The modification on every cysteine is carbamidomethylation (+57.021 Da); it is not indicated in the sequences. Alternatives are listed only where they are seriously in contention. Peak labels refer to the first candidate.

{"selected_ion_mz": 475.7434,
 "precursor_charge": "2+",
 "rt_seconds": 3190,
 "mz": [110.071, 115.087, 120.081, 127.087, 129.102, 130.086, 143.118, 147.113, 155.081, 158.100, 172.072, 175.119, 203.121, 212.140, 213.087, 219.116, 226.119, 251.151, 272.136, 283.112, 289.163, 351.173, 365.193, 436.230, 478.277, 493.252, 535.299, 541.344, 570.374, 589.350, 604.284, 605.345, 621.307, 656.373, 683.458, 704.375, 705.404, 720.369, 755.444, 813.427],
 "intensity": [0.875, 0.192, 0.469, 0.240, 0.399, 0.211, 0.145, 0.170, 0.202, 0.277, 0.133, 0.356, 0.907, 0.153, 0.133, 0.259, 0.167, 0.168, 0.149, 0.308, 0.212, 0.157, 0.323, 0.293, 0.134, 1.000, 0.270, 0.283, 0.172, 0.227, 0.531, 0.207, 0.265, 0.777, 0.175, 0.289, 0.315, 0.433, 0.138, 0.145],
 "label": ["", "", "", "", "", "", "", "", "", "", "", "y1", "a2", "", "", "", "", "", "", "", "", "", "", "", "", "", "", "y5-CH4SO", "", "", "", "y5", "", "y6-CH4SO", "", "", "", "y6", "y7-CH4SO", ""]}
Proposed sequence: MVDGIM(ox)IR
How sure: 0.80
Also possible: M(ox)VDGIMIR [0.10]
Same sequence; the site is what is uncertain.
Neutral mass: 949.472 Da

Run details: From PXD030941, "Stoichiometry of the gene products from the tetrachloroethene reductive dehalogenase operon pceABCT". The specimen is from Dehalobacter restrictus. Enzyme used for proteolysis: trypsin. Acquisition details: instrument Orbitrap Exploris 480, fragmentation HCD.